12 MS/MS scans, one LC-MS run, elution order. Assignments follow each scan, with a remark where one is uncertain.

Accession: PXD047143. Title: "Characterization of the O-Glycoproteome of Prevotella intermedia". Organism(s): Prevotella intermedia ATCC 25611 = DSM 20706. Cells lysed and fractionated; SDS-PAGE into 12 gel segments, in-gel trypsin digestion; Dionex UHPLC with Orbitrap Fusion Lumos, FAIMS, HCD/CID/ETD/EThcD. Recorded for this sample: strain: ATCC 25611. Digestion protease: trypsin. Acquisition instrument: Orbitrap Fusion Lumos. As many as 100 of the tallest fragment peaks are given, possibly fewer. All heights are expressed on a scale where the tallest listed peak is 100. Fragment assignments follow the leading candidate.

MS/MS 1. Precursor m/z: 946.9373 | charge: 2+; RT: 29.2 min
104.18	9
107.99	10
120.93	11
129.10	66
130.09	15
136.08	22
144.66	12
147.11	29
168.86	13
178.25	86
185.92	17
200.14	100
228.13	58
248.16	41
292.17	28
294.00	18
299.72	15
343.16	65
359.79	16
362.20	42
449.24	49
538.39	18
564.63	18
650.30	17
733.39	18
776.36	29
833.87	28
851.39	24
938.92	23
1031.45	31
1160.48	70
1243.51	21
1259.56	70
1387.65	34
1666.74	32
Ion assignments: 129.10: y1-H2O; 130.09: y1-NH3; 136.08: Y immonium; 147.11: y1; 200.14: a2; 228.13: b2; 248.16: y2; 292.17: int. YK; 343.16: b3; 362.20: y3; 449.24: y4; 733.39: b6; 851.39: y8-NH3; 1031.45: y9; 1160.48: y10; 1259.56: y11; 1387.65: y12
Best candidate: NIDYKVEM(+31.99)QGSFSNTK (90%)
Modified residues: dioxidation on M8; Chemical formula: C80H125N21O30S

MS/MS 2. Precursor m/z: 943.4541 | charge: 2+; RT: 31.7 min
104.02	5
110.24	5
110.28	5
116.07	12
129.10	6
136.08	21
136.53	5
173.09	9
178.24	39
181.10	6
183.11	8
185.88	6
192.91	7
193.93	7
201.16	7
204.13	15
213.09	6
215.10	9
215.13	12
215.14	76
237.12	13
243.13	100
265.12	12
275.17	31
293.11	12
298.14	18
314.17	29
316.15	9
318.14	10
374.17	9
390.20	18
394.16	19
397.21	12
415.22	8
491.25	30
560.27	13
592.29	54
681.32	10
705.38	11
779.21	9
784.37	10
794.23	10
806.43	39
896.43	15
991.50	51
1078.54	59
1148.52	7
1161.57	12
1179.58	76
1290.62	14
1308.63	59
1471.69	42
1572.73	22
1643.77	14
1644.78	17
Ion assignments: 129.10: y1-H2O; 136.08: Y immonium; 173.09: int. AT; 204.13: y2; 215.10: int. E(+14.02)A; 215.14: a2; 237.12: int. TY-CO; 243.13: b2; 265.12: int. TY; 275.17: y3; 293.11: int. YE; 298.14: int. E(+14.02)AT-H2O; 314.17: b3; 316.15: int. E(+14.02)AT; 374.17: int. TSGQ; 390.20: y4; 394.16: int. TYE; 397.21: b4-H2O; 415.22: b4; 491.25: y5; 560.27: b5-H2O; 592.29: y6; 705.38: y7; 806.43: y8; 991.50: y10; 1078.54: y11; 1161.57: y12-H2O; 1179.58: y12; 1290.62: y13-H2O; 1308.63: y13; 1471.69: y14; 1572.73: y15; 1643.77: y16; 1644.78: y16 iso1
Best candidate: VE(+14.02)ATYETSGQTLTTDAGK (90%)
Modified residues: methylation on E2; Chemical formula: C79H128N20O33

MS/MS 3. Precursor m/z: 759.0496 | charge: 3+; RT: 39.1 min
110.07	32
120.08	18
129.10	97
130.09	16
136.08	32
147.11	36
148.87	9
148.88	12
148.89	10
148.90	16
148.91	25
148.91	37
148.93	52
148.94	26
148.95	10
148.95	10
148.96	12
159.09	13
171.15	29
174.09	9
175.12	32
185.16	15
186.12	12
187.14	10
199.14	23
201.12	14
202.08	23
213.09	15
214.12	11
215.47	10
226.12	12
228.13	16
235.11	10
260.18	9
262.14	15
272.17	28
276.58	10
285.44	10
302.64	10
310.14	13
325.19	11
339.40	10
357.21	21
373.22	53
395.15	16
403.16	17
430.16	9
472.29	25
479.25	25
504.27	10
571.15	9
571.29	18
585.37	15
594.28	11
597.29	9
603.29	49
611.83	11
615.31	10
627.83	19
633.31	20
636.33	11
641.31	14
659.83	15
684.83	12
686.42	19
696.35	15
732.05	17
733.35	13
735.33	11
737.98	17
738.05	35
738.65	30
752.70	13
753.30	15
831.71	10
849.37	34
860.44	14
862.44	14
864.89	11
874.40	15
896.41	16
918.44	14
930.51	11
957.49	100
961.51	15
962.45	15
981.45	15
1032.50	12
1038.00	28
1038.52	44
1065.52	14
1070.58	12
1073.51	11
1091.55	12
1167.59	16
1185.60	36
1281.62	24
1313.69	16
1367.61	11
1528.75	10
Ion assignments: 129.10: y1-H2O; 130.09: y1-NH3; 147.11: y1; 213.09: b2-CH4SO; 262.14: y2; 325.19: int. LPN; 357.21: int. IKD; 479.25: y8++; 504.27: y4; 594.28: b10-H2O++; 603.29: b10++; 633.31: y5; 659.83: b11++; 696.35: int. PNIEE(+14.02)V; 849.37: b7; 860.44: y7; 957.49: y8; 962.45: b8; 1073.51: b9-NH3; 1167.59: y10-H2O; 1185.60: y10; 1313.69: y11
Best candidate: M(+15.99)EDKTEVIKDLPNIEE(+14.02)VDK (80%)

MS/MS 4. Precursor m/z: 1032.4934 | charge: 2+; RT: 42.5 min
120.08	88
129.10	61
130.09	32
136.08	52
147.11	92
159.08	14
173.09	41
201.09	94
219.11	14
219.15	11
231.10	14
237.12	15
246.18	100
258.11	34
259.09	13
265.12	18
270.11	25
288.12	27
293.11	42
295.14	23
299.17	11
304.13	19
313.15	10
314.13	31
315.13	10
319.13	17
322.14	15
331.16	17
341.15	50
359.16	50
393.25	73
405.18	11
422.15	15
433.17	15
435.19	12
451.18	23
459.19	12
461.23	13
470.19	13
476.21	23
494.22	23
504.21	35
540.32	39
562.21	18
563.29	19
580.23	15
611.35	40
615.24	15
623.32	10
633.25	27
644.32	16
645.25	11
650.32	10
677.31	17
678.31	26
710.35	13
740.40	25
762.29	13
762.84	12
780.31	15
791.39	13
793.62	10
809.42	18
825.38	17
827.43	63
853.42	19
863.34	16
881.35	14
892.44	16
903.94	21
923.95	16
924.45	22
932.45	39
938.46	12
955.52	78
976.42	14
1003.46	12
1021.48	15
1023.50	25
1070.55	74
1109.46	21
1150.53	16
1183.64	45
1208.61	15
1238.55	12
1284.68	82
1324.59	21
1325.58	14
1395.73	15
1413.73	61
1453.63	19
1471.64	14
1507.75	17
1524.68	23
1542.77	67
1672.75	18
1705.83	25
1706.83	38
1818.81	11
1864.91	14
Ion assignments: 120.08: F immonium; 129.10: y1-H2O; 130.09: y1-NH3; 136.08: Y immonium; 147.11: y1; 159.08: int. GT; 173.09: a2; 201.09: b2; 219.11: int. AF; 231.10: int. ET; 237.12: int. TY-CO; 246.18: y2; 258.11: b3; 259.09: int. EE; 265.12: int. TY; 270.11: int. EGT-H2O; 288.12: int. EGT; 293.11: int. YE; 295.14: int. FF; 304.13: int. GTY-H2O; 322.14: int. GTY; 331.16: a4; 341.15: b4-H2O; 359.16: b4; 393.25: y3; 422.15: int. YEE; 435.19: int. SEAF; 451.18: int. EGTY; 504.21: b5-H2O; 540.32: y4; 611.35: y5; 633.25: b6-H2O; 740.40: y6; 762.29: b7-H2O; 762.84: b14++; 780.31: b7; 809.42: y7-H2O; 827.43: y7; 853.42: y14++; 863.34: b8-H2O; 881.35: b8; 903.94: y15++; 932.45: y16++; 955.52: y8; 976.42: b9-H2O; 1023.50: p-H2O++; 1070.55: y9; 1109.46: b10; 1183.64: y10; 1284.68: y11; 1324.59: b12; 1413.73: y12; 1453.63: b13; 1524.68: b14; 1542.77: y13; 1705.83: y14; 1706.83: y14 iso1; 1818.81: b16
Best candidate: AEGTYEETLN(+0.98)KSEAFFVK (99%)
Modified residues: deamidation on N10; Chemical formula: C93H138N20O33

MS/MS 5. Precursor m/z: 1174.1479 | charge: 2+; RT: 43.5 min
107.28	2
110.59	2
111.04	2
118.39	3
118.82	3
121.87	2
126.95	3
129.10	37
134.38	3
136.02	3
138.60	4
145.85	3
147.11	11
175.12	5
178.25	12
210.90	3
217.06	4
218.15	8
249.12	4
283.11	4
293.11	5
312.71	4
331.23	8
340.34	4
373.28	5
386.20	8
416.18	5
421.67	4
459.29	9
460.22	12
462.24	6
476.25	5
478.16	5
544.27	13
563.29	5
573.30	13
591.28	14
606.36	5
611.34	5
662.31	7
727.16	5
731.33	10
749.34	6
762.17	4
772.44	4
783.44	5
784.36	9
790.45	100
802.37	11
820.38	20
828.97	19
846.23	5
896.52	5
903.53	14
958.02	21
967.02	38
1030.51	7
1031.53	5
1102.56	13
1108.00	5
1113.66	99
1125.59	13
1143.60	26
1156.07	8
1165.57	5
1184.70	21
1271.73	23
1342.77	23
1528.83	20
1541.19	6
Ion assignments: 129.10: y1-H2O; 147.11: y1; 218.15: y2; 331.23: y3; 386.20: int. KGEA; 459.29: y4; 460.22: int. PSFQ; 462.24: int. EFKG; 476.25: int. SFQI; 573.30: int. PSFQI; 606.36: y5; 772.44: y7-H2O; 790.45: y7; 828.97: y16++; 903.53: y8; 958.02: y18-H2O++; 967.02: y18++; 1113.66: y10; 1184.70: y11; 1271.73: y12; 1342.77: y13; 1528.83: y15
Best candidate: NGIKEFKGEASAPIIPSFQIAK isolated at M+2 (95%)
Modified residues: none; Chemical formula: C108H173N27O31

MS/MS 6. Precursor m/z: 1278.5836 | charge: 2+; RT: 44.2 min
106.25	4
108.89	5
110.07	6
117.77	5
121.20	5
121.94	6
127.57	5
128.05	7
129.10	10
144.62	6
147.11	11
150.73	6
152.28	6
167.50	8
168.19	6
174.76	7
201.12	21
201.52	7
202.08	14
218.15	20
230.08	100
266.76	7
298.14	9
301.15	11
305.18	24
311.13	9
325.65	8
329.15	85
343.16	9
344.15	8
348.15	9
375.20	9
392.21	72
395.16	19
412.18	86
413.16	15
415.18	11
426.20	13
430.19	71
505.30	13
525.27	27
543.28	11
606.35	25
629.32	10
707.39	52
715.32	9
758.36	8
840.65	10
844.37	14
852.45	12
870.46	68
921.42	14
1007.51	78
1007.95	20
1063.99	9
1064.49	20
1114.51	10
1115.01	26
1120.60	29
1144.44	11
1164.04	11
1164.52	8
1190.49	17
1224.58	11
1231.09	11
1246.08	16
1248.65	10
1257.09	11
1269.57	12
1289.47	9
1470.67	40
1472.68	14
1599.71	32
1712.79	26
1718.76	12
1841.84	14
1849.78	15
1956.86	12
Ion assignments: 110.07: H immonium; 129.10: y1-H2O; 147.11: y1; 201.12: y2-NH3; 202.08: a2; 218.15: y2; 230.08: b2; 301.15: a3; 305.18: y3; 311.13: b3-H2O; 329.15: b3; 392.21: y4; 412.18: b4-H2O; 413.16: b4-NH3; 415.18: int. LGDE; 430.19: b4; 505.30: y5; 525.27: b5-H2O; 543.28: b5; 606.35: y6; 707.39: y7; 715.32: b7; 844.37: b8; 852.45: y8-H2O; 870.46: y8; 921.42: y15++; 1007.51: y9; 1063.99: y18++; 1064.49: y18++ iso1; 1114.51: y19++; 1120.60: y10; 1164.04: y20++; 1248.65: y11; 1269.57: p-H2O++; 1470.67: y12; 1599.71: y13; 1712.79: y14; 1841.84: y15; 1849.78: b15; 1956.86: y16
Best candidate: NDVTLGDEIEC(+119.00)QIHYTTISSAK (90%)
Modified residues: cysteinylation on C11; Chemical formula: C106H170N28O41S2

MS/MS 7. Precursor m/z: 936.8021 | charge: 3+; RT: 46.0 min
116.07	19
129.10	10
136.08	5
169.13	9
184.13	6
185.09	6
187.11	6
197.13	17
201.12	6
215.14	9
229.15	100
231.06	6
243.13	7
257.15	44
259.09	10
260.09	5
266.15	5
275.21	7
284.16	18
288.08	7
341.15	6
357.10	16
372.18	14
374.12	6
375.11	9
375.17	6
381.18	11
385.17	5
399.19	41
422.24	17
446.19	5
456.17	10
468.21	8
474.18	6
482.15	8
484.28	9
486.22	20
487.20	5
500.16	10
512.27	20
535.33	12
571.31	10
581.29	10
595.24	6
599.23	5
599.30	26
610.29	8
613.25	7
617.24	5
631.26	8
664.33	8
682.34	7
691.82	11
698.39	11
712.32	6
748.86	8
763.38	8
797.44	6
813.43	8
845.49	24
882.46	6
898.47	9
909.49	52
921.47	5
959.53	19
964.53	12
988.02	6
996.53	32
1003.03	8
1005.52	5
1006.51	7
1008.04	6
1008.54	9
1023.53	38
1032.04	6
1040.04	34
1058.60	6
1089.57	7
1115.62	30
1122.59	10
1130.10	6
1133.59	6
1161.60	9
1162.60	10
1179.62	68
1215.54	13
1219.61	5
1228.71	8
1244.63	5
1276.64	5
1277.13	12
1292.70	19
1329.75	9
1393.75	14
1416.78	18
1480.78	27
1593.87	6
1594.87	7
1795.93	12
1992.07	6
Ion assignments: 129.10: y1-H2O; 136.08: Y immonium; 169.13: int. PV-CO; 185.09: int. SP; 187.11: int. SV; 197.13: int. PV; 201.12: int. IS; 215.14: int. TL; 229.15: a2; 231.06: int. DD; 257.15: b2; 259.09: int. E(+14.02)D; 260.09: int. DGS; 266.15: int. VSP-H2O; 275.21: y2; 284.16: int. VSP; 288.08: int. DDG; 372.18: b3; 374.12: int. E(+14.02)DD; 375.11: int. DDGS; 375.17: int. PNY; 399.19: int. PVSD; 422.24: y3; 487.20: b4; 512.27: y8++; 535.33: y4; 599.30: int. PVSDIS; 613.25: b6-H2O; 631.26: b6; 698.39: y5; 712.32: b7-H2O; 763.38: int. PNYLM(+15.99)K; 797.44: y14++; 845.49: y7-CH4SO; 898.47: y16++; 909.49: y7; 959.53: y8-CH4SO; 964.53: y18-CH4SO++; 988.02: y18-NH3++; 996.53: y18++; 1006.51: y8-NH3; 1008.04: y19-CH4SO++; 1008.54: y19-CH4SO++ iso1; 1023.53: y8; 1040.04: y19++; 1058.60: y9-CH4SO; 1089.57: y20++; 1115.62: y10-CH4SO; 1122.59: y9; 1161.60: y22++; 1162.60: y10-NH3; 1179.62: y10; 1215.54: b12; 1228.71: y11-CH4SO; 1244.63: y24-CH4SO++; 1276.64: y24++; 1277.13: y24++ iso1; 1292.70: y11; 1329.75: y12-CH4SO; 1393.75: y12; 1416.78: y13-CH4SO; 1480.78: y13; 1593.87: y14; 1594.87: y14 iso1; 1795.93: y16
Best candidate: IE(+14.02)DDGSVSPVSDISTLGVNPNYLM(+15.99)KK (85%)
Modified residues: methylation on E2 and oxidation on M24; Chemical formula: C121H198N30O44S

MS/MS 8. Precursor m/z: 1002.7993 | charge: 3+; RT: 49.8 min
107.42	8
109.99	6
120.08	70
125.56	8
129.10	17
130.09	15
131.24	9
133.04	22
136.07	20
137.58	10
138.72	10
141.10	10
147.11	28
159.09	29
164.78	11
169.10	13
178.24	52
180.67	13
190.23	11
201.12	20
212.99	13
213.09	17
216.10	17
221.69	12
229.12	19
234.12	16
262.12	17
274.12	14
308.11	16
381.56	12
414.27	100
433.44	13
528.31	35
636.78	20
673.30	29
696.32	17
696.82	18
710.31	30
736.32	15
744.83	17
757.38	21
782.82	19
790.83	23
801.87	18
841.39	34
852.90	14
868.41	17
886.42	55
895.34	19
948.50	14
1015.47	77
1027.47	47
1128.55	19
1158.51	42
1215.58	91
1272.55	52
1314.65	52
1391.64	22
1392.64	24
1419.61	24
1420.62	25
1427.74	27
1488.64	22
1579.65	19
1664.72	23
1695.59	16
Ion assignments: 120.08: F immonium; 129.10: y1-H2O; 130.09: y1-NH3; 133.04: C(cam) immonium; 141.10: int. PA-CO; 147.11: y1; 159.09: W immonium; 169.10: int. PA; 201.12: int. SL; 216.10: int. NT; 234.12: a2; 262.12: b2; 274.12: int. C(+57.02)I; 308.11: int. FC(+57.02); 414.27: y4; 528.31: y5; 636.78: b11++; 673.30: b6; 710.31: b12++; 757.38: y7; 841.39: b8; 868.41: y8-H2O; 886.42: y8; 1015.47: y9; 1027.47: b9; 1128.55: y10; 1158.51: b10; 1215.58: y11; 1272.55: b11; 1314.65: y12; 1427.74: y13; 1579.65: b13
Best candidate: FNTN(-17.03)GRPAWMNFC(+57.02)IVSLEENDNPAVK (70%)

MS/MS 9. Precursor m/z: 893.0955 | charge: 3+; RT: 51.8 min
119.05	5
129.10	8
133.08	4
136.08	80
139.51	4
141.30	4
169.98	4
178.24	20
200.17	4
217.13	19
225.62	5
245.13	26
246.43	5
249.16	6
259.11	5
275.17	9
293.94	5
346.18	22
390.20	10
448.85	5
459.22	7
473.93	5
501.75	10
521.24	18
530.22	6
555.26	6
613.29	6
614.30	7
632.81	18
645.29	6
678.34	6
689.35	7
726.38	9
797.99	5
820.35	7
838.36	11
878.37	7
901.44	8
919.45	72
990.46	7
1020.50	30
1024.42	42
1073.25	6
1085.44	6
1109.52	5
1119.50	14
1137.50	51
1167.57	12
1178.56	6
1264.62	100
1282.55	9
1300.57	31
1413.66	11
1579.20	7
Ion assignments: 129.10: y1-H2O; 136.08: Y immonium; 217.13: int. PF-CO; 245.13: int. PF; 275.17: y3; 346.18: int. PFT; 390.20: y4; 459.22: b5; 501.75: y10-H2O++; 521.24: y5; 632.81: y12++; 645.29: int. PTSIMD; 689.35: y13++; 820.35: b8-H2O; 838.36: b8; 901.44: y9-H2O; 919.45: y9; 1020.50: y10; 1024.42: b10; 1119.50: b11-H2O; 1137.50: b11; 1167.57: y11; 1264.62: y12; 1282.55: b12-H2O; 1300.57: b12; 1413.66: b13
Best candidate: ASDGKTN(+0.98)YEGLYIPFTPTSIMDGAK (95%)
Modified residues: deamidation on N7; Chemical formula: C119H181N27O41S

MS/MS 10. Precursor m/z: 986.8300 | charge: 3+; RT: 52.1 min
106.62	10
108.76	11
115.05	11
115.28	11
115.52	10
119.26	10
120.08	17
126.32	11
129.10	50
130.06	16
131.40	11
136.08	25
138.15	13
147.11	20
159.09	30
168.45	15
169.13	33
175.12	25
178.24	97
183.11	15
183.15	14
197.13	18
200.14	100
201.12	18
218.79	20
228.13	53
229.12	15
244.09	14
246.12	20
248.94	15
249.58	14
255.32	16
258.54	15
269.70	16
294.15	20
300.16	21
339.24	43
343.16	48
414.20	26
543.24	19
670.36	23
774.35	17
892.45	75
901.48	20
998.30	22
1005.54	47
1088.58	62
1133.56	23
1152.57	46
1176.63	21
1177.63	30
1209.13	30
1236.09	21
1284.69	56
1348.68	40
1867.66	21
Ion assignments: 159.09: W immonium; 175.12: y1; 200.14: a2; 228.13: b2; 300.16: int. IDA; 339.24: int. PIK; 343.16: b3; 414.20: b4; 543.24: b5; 892.45: y7; 1005.54: y8; 1088.58: y9-CH4SO; 1152.57: y9; 1284.69: y11-CH4SO; 1348.68: y11
Best candidate: NIDAEPIKVNDKTGN(+0.98)PVM(+15.99)IGMMLVWR (45%); else NIDAEPIKVN(+0.98)DKTGNPVM(+15.99)IGMMLVWR (40%)

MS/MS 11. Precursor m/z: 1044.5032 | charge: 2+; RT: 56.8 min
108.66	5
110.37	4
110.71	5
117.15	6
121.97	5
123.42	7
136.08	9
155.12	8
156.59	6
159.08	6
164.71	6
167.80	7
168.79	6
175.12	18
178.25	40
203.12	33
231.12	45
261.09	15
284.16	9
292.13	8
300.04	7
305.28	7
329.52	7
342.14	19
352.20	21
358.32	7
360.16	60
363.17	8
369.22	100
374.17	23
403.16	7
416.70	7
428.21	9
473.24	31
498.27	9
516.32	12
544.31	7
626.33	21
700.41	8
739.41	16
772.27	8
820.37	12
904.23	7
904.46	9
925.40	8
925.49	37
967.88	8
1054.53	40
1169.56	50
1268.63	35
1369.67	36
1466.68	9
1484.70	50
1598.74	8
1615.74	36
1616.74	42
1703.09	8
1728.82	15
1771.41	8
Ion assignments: 175.12: y1; 203.12: a2; 231.12: b2; 261.09: int. ME; 352.20: y3-NH3; 360.16: b3; 369.22: y3; 374.17: int. MEL; 473.24: b4; 498.27: y4; 626.33: y5; 739.41: y6; 925.49: y7; 1054.53: y8; 1169.56: y9; 1268.63: y10; 1369.67: y11; 1466.68: y12-H2O; 1484.70: y12; 1615.74: y13; 1616.74: y13 iso1; 1728.82: y14
Best candidate: VMELMN(+0.98)TVDEWIQEPPR (90%)
Modified residues: deamidation on N6; Chemical formula: C91H142N22O30S2; Protein match: Elongation factor Tu (tuf, A0A2G9IHV0); Taxon: Prevotella intermedia

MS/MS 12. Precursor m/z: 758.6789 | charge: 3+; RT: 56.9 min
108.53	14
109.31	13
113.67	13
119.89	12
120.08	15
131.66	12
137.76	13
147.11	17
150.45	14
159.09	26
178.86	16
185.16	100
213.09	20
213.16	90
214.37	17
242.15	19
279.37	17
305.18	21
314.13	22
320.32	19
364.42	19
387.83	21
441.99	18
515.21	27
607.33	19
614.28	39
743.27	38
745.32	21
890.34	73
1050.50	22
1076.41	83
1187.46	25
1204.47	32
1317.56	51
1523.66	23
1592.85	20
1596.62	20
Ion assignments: 120.08: F immonium; 147.11: y1; 159.09: W immonium; 185.16: a2; 213.09: int. PD; 213.16: b2; 242.15: int. LQ; 305.18: y3; 314.13: int. PDT; 515.21: int. PDTSN; 614.28: int. PDTSNV; 743.27: y6; 890.34: y7; 1076.41: y8; 1187.46: y9-NH3; 1204.47: y9; 1317.56: y10
Best candidate: LVMPDTSNVLQWFC(+119.00)TDGTK (40%)